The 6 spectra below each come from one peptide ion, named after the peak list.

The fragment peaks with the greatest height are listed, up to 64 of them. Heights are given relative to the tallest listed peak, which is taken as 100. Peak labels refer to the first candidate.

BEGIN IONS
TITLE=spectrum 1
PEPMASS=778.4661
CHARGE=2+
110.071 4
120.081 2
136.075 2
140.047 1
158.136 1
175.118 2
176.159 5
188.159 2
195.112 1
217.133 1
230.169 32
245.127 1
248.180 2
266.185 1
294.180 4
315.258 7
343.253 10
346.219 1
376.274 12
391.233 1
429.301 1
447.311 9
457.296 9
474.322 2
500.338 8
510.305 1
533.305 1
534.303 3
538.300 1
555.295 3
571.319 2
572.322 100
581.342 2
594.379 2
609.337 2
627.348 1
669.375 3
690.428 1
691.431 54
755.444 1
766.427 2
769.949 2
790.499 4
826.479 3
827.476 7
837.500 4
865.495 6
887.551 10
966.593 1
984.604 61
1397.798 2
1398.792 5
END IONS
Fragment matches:
376.274 y1
447.311 y2
594.379 y3
691.431 y4
790.499 y5
887.551 y6
984.604 y7
343.253 b1
457.296 b2
572.322 b3
669.375 b4
766.427 b5
865.495 b6
555.295 b3-NH3
315.258 a1
429.301 a2
837.500 a6
769.949 prec-NH3^2
195.112 int PP
217.133 int PF-CO
245.127 int PF
294.180 int PPV
391.233 int PPVP
538.300 int PPVPF
609.337 int PPVPFA
120.081 imm(F)
230.169 whole tag
Candidate peptides:
  [TMT6plex]-LNDPPVPFAK[TMT6plex] [0.99]
Formula: C68[13C]8H120N14[15N]2O18
Theoretical neutral mass: 1554.9176 Da
Precursor mass error: +0.1 ppm
Protein's organism: Nematostella vectensis

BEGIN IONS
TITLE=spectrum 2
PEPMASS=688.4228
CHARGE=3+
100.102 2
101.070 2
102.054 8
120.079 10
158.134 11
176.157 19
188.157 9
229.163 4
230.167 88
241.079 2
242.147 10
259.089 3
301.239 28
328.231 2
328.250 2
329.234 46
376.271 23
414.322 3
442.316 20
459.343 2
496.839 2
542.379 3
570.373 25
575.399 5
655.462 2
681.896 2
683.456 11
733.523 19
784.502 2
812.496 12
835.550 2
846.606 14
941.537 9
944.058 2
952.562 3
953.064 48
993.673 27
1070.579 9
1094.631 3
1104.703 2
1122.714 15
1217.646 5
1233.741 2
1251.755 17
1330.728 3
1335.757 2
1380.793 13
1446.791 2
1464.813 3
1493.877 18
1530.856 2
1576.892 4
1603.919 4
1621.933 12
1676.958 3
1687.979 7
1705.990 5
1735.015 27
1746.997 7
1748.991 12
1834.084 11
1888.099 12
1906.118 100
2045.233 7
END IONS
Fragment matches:
376.271 y1
733.523 y2
846.606 y3
993.673 y4
1122.714 y5
1251.755 y6
1380.793 y7
1493.877 y8
1621.933 y9
1735.015 y10
329.234 b1
442.316 b2
570.373 b3
683.456 b4
812.496 b5
941.537 b6
1070.579 b7
1217.646 b8
1330.728 b9
1687.979 b10
1104.703 y5-H2O
1233.741 y6-H2O
681.896 y7-H2O^2
1603.919 y9-H2O
301.239 a1
414.322 a2
542.379 a3
655.462 a4
784.502 a5
241.079 int EE-H2O
242.147 int LQ
259.089 int EE
101.070 imm(Q)
102.054 imm(E)
120.079 imm(F)
230.167 whole tag
Candidate peptides:
  [TMT6plex]-VLQLEEEFIK[TMT6plex]K[TMT6plex] [0.99]
Formula: C88[13C]12H166N17[15N]3O25
Theoretical neutral mass: 2062.2647 Da
Precursor mass error: -8.8 ppm

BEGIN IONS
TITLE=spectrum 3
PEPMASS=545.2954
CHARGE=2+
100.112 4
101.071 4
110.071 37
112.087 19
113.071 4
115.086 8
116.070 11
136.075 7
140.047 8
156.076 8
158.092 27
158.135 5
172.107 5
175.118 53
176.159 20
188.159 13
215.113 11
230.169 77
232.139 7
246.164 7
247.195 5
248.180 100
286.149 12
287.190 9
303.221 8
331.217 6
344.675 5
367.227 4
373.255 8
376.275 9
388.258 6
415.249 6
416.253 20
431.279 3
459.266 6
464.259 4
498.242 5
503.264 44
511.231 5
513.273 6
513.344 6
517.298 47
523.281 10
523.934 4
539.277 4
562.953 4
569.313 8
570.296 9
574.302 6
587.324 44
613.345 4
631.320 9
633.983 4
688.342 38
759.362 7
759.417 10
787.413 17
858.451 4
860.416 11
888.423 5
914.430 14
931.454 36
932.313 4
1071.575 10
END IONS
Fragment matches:
175.118 y1
232.139 y2
459.266 y5
587.324 y6
331.217 b1
503.264 b3
631.320 b4
688.342 b5
787.413 b6
858.451 b7
158.092 y1-NH3
215.113 y2-NH3
286.149 y3-NH3
570.296 y6-NH3
303.221 a1
759.417 a6
101.071 imm(Q)
112.087 imm(R-NH3)
230.169 whole tag
Candidate peptides:
  [TMT6plex]-TGDQGVAGR [0.99]
Formula: C41[13C]4H77N14[15N]O16
Theoretical neutral mass: 1088.5777 Da
Precursor mass error: -1.4 ppm
Protein's organism: Nematostella vectensis

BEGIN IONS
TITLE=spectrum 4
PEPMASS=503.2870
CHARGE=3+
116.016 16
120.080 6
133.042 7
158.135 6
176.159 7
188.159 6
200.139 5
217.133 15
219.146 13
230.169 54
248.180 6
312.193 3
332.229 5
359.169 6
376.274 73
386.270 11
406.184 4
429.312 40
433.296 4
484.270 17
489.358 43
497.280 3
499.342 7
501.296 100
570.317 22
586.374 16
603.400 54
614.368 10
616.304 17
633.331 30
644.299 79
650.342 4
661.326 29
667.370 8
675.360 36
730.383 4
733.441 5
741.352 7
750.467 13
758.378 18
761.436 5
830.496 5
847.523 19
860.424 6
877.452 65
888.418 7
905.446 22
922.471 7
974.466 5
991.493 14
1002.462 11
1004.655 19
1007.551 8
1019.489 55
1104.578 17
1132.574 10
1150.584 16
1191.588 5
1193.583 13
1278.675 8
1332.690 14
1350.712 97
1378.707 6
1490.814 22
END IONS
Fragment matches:
376.274 y1
489.358 y2
603.400 y3
750.467 y4
847.523 y5
1007.551 y6
386.270 b1
501.296 b2
661.326 b3
758.378 b4
905.446 b5
1019.489 b6
1132.574 b7
586.374 y3-NH3
733.441 y4-NH3
830.496 y5-NH3
484.270 b2-NH3
644.299 b3-NH3
741.352 b4-NH3
888.418 b5-NH3
1002.462 b6-NH3
633.331 a3
730.383 a4
877.452 a5
991.493 a6
1104.578 a7
497.280 prec-H2O^3
359.169 int PFN
120.080 imm(F)
133.042 imm(C(cam))
230.169 whole tag
Candidate peptides:
  [TMT6plex]-RDC[Carbamidomethyl]PFNLK[TMT6plex] [0.99]
Formula: C61[13C]8H112N16[15N]2O17S
Theoretical neutral mass: 1506.8383 Da
Precursor mass error: +0.6 ppm
Protein's organism: Nematostella vectensis

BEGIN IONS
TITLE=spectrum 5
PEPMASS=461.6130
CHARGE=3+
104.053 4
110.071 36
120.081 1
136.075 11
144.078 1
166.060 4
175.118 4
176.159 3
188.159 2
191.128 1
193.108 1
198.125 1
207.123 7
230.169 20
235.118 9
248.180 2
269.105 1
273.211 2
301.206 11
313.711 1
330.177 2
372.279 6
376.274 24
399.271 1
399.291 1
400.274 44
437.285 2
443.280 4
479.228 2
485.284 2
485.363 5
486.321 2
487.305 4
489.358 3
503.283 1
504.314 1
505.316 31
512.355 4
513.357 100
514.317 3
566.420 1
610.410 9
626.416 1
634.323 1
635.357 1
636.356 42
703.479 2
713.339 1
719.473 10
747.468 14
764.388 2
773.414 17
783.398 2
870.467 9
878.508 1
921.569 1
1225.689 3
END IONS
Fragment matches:
376.274 y1
505.316 y2
636.356 y3
773.414 y4
870.467 y5
301.206 b1
400.274 b2
513.357 b3
610.410 b4
747.468 b5
878.508 b6
487.305 y2-H2O
273.211 a1
372.279 a2
485.363 a3
719.473 a5
207.123 int PH-CO
235.118 int PH
269.105 int HM
104.053 imm(M)
110.071 imm(H)
230.169 whole tag
Candidate peptides:
  [TMT6plex]-AVLPHMEK[TMT6plex] [0.99]
Formula: C57[13C]8H109N13[15N]2O15S
Theoretical neutral mass: 1381.8157 Da
Precursor mass error: +1.0 ppm
Protein's organism: Nematostella vectensis

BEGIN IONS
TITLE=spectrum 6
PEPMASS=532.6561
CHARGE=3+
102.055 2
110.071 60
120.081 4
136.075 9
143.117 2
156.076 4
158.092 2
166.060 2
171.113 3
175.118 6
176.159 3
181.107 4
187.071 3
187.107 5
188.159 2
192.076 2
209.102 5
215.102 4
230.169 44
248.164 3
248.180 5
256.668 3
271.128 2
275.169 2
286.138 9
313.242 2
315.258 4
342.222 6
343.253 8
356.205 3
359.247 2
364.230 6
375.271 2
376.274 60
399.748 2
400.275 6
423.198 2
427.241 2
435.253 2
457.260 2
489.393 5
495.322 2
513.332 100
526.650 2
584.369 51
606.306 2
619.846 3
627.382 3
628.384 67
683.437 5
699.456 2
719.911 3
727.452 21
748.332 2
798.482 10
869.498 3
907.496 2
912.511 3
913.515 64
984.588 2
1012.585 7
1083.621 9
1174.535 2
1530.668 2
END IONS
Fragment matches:
376.274 y1
513.332 y2
584.369 y3
683.437 y4
342.222 y4^2
869.498 y6
435.253 y6^2
343.253 b1
400.275 b2
628.384 b4
727.452 b5
798.482 b6
913.515 b7
1012.585 b8
1083.621 b9
359.247 y1-NH3
495.322 y2-H2O
315.258 a1
699.456 a5
984.588 a8
526.650 prec-H2O^3
143.117 int GL-CO
171.113 int GL
181.107 int AH-CO
187.071 int AD
187.107 int DV-CO
209.102 int AH
215.102 int DV
286.138 int GLD
423.198 int DVAH
110.071 imm(H)
230.169 whole tag
Candidate peptides:
  [TMT6plex]-IGLDVADVAHK[TMT6plex] [0.99]
Formula: C66[13C]8H124N16[15N]2O20
Theoretical neutral mass: 1594.9448 Da
Precursor mass error: +1.0 ppm
Protein's organism: Nematostella vectensis

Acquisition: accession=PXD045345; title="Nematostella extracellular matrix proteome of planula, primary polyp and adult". Taxon: Nematostella vectensis. Protease: trypsin. For these measurements the instrument was Q Exactive.